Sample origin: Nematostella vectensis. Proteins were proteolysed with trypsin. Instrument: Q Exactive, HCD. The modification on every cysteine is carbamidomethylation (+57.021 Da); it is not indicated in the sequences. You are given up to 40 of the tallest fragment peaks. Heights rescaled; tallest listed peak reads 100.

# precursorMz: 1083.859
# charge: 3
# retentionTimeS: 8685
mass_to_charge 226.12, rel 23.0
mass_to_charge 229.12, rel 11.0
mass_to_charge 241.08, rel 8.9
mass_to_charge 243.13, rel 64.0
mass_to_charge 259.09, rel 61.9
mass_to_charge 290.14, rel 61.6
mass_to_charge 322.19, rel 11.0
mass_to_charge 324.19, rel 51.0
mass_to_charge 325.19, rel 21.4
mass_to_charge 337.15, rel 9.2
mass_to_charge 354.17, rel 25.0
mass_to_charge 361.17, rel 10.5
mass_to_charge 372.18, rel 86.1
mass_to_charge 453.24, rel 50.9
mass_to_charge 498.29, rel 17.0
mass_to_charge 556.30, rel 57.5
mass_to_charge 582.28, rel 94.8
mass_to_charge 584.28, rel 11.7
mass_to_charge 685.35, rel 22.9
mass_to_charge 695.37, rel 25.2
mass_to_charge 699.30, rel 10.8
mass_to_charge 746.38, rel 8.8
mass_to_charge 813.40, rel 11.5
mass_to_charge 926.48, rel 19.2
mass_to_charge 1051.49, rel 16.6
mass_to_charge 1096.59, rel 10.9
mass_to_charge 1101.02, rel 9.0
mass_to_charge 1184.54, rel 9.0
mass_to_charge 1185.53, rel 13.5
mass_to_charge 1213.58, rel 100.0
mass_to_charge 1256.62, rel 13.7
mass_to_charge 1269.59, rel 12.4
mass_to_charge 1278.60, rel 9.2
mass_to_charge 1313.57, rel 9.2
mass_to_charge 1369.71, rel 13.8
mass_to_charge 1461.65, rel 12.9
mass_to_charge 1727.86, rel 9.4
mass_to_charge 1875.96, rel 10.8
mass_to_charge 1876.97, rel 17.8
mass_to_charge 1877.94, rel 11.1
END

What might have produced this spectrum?
* [Gln->pyro-Glu]-QVLEELEPQVGSDDSAAELCGLLQEPHFR, 0.99

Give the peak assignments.
ion	m/z
y2	322.19
y4	556.30
y5	685.35
y6	813.40
y7	926.48
y9	1096.59
y10	1256.62
y11	1369.71
y15	1727.86
y19++	1051.49
y20++	1101.02
y22++	1213.58
b3	324.19
b4	453.24
b5	582.28
b6	695.37
y23-NH3++	1269.59
int PQ	226.12
int EE-H2O	241.08
int LE	243.13
int EE	259.09
int PQV	325.19
int LEE-H2O	354.17
int LEE	372.18

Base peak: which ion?
The ion y22++ accounts for m/z 1213.58: the last 22 residues (PQVGSDDSAAELCGLLQEPHFR), charge 2+.